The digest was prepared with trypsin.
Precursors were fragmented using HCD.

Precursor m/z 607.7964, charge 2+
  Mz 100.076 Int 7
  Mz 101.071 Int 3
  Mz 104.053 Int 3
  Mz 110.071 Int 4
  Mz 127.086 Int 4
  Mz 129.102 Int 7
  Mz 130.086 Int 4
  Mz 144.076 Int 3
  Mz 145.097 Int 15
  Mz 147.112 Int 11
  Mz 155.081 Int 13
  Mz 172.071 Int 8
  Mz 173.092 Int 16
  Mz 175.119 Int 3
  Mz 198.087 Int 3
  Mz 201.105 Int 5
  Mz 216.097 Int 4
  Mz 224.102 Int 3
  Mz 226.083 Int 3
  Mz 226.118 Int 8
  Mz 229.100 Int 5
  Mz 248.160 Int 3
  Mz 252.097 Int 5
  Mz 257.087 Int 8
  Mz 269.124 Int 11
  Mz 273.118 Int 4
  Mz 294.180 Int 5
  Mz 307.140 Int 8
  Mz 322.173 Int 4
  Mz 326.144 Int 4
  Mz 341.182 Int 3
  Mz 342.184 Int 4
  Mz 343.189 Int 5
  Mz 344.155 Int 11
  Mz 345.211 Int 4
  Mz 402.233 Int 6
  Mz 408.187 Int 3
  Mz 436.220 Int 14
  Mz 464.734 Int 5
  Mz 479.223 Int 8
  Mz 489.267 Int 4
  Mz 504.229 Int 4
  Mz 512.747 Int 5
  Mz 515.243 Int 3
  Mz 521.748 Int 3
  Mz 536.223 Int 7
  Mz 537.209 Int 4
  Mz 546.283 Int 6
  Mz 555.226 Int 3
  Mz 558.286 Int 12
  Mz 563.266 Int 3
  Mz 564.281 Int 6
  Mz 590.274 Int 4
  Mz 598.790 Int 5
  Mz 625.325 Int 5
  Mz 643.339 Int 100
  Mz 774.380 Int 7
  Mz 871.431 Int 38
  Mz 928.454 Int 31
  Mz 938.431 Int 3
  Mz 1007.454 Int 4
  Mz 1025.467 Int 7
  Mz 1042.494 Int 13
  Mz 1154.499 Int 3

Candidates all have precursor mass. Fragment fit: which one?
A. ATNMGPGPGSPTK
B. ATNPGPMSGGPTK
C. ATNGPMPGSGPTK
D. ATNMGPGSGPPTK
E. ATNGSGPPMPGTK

ATNGPMPGSGPTK (C). b and y ions that find a matching peak: 11 for A, 11 for B, 17 for C, 10 for D and 11 for E.

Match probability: 0.99
Annotation:
y7+	643.339
y9+	871.431
y10+	928.454
b2+	173.092
a2+	145.097
y9++	436.220
b2-H2O+	155.081
y11+	1042.494
y1+	147.112
b3-H2O+	269.124
b4+	344.155
int. NG	172.071
y8+	774.380
y11-NH3+	1025.467
y1-H2O+	129.102
y6+	546.283
y4+	402.233
precursor-H2O++	598.790
int. PM	229.100
int. PM-CO	201.105
y11-H2O++	512.747
y7-H2O+	625.325
y10++	464.734
int. TN	216.097
b4-H2O+	326.144
int. TNG	273.118
y7++	322.173
y5+	489.267
y1-NH3+	130.086
y3+	345.211
y11++	521.748
y2+	248.160
b6-NH3+	555.226
immonium M	104.053
int. TN-H2O	198.087
y12-H2O++	563.266
int. NG-CO	144.076